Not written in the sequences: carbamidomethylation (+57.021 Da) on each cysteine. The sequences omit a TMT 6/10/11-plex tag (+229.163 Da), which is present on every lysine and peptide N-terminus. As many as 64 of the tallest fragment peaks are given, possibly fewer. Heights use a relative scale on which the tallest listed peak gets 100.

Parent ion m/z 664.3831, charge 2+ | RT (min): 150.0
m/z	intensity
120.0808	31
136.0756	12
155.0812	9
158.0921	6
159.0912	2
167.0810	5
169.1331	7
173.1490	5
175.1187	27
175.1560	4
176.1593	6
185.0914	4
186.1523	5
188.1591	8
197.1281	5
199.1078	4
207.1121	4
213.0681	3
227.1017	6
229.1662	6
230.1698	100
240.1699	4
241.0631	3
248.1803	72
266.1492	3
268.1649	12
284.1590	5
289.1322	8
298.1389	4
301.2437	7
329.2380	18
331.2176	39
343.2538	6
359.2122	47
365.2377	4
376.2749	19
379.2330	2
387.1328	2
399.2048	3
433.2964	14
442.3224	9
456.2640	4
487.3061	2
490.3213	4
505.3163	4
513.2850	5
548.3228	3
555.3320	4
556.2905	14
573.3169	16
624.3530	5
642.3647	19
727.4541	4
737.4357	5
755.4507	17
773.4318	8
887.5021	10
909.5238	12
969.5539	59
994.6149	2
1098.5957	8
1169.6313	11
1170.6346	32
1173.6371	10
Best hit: EPVSLPGIMR 99%
Formula: C56[13C]4H103N14[15N]O16S; Calculated monoisotopic mass: 1326.7532 Da; Error: -1.2 ppm; Intensity explained: 52%; Source protein: LIM domain only protein 7 (LMO7, Q8WWI1); Residues: 1497-1506; Species: Homo sapiens
Assignments: 175.1187 y1 +R; 573.3169 y5; 773.4318 y7 +SL; 969.5539 y9 +PV; 359.2122 b1 +E; 456.2640 b2 +P; 555.3320 b3 +V; 642.3647 b4 +S; 755.4507 b5 +L; 909.5238 b7 +PG; 158.0921 y1-NH3; 289.1322 y2-NH3; 556.2905 y5-NH3; 624.3530 b4-H2O; 737.4357 b5-H2O; 331.2176 a1; 727.4541 a5; 266.1492 internal PVS-H2O; 268.1649 internal LPG; 284.1590 internal PVS; 399.2048 internal PGIM; 230.1698 cleaved tag

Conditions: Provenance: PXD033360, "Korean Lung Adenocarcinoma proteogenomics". The analysed material came from Homo sapiens. Sample conditions: material: lung tissue; clinical group: never-smoker lung adenocarcinoma without EGFR or ALK alteration; extract: tryptic peptides, high-pH reversed-phase fraction, global proteome; fraction: 21. Proteolytic enzyme: trypsin. Spectra were recorded on Q Exactive using HCD fragmentation.